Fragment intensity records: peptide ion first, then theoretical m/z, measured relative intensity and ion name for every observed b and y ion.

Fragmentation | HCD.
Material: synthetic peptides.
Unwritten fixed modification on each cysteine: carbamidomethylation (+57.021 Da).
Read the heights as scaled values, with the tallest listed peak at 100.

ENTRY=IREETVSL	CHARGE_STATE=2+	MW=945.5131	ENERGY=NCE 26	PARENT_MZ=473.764
mass I assignment
132.102 28 y1
219.134 77 y2
270.192 1 b2
315.166 2 b5++
318.202 2 y3
364.701 1 b6++
408.217 10 b7++
528.278 5 b4
629.325 27 b5
728.394 100 b6
815.426 41 b7
833.436 1 y7

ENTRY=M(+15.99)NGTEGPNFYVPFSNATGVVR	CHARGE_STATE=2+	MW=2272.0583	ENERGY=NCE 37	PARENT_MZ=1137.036
mass I assignment
175.119 11 y1
262.086 11 b2
274.187 3 y2
319.107 6 b3
373.256 1 y3
420.155 3 b4
430.277 5 y4
531.325 4 y5
549.197 1 b5
602.362 5 y6
716.405 4 y7
803.437 6 y8
950.505 3 y9
1047.558 100 y10
1146.627 22 y11
1309.690 16 y12
1456.758 7 y13
1570.801 2 y14
1667.854 6 y15
1724.875 9 y16
1954.966 1 y18

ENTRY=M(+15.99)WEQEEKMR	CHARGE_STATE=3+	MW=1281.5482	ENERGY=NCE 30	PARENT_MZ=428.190
mass I assignment
175.119 66 y1
217.631 10 y3++
282.152 21 y4++
306.159 100 y2
410.703 7 y6++
434.254 73 y3
463.165 5 b3
475.224 54 y7++
563.297 60 y4
692.340 44 y5
820.398 30 y6
949.441 10 y7

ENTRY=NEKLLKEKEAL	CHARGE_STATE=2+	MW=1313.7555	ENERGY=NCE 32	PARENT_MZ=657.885
mass I assignment
132.102 62 y1
203.139 55 y2
244.093 100 b2
485.272 72 b4
556.819 42 b9++
592.338 99 b10++
717.414 69 y6
830.498 71 y7
855.493 42 b7
943.582 65 y8

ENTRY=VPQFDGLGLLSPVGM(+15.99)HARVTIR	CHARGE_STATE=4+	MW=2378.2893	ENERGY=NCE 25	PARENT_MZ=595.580
mass I assignment
175.119 2 y1
197.128 1 b2
325.187 1 b3
418.236 38 y11+++
447.247 28 y12+++
472.255 1 b4
484.942 3 y13+++
500.279 1 y8++
522.636 1 y14+++
528.790 8 y9++
578.324 5 y10++
626.851 100 y11++
644.304 2 b6
670.367 62 y12++
726.909 16 y13++
757.388 3 b7
783.451 1 y14++
811.962 1 y15++
814.409 20 b8
927.493 25 b9
1040.578 4 b10
1127.609 1 b11

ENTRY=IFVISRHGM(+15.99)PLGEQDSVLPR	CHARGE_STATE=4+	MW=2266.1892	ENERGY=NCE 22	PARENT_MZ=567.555
mass I assignment
175.119 3 y1
193.132 6 y3++
242.666 4 y4++
261.160 8 b2
272.172 36 y2
286.182 7 y5++
343.695 4 y6++
385.256 100 y3
407.725 8 y7++
484.324 54 y4
485.259 12 b13+++
527.945 15 b14+++
529.284 7 b9++
566.287 24 b15+++
571.356 46 y5
595.298 20 b16+++
634.353 20 b11++
662.863 22 b12++
669.686 3 y18+++
686.383 43 y6
727.385 76 b13++
791.414 26 b14++
848.927 29 b15++
892.443 21 b16++
941.978 6 b17++

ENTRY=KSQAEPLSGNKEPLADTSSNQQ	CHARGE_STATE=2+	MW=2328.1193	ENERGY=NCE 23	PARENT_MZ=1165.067
mass I assignment
275.135 7 y2
344.193 8 b3
389.178 9 y3
415.230 11 b4
476.210 7 y4
544.273 91 b5
563.242 10 y5
664.290 56 y6
754.409 23 b7
779.317 17 y7
841.441 16 b8
850.354 18 y8
893.434 5 y17++
927.466 12 b18++
970.982 11 b19++
1012.506 8 b10
1028.003 37 b20++
1057.503 10 y20++
1060.491 78 y10
1092.032 100 b21++
1101.019 41 y21++
1140.601 20 b11
1189.533 17 y11
1269.643 45 b12
1317.628 5 y12
1479.780 7 b14

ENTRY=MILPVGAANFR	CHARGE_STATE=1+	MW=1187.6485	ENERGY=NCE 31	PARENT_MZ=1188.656
mass I assignment
175.119 100 y1
245.132 48 b2
322.187 31 y2
358.216 27 b3
436.230 23 y3
578.305 17 y5
635.326 38 y6
682.396 17 b7
831.447 68 y8
944.531 18 y9
1014.544 27 b10

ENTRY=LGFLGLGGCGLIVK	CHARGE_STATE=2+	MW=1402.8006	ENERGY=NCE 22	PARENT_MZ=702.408
mass I assignment
147.113 28 y1
246.181 11 y2
318.181 45 b3
359.265 7 y3
431.265 25 b4
488.287 19 b5
543.821 10 y11++
601.371 43 b6
617.355 28 y12++
645.866 8 y13++
689.401 7 y6
746.423 19 y7
803.444 91 y8
916.528 23 y9
973.550 100 y10
1086.634 11 y11
1158.634 6 b12
1257.702 13 b13

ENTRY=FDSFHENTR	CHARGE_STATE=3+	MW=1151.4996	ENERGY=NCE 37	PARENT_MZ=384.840
mass I assignment
175.119 52 y1
263.103 3 b2
276.167 11 y2
328.659 75 y5++
390.210 34 y3
402.193 5 y6++
519.252 100 y4
656.311 60 y5
803.379 8 y6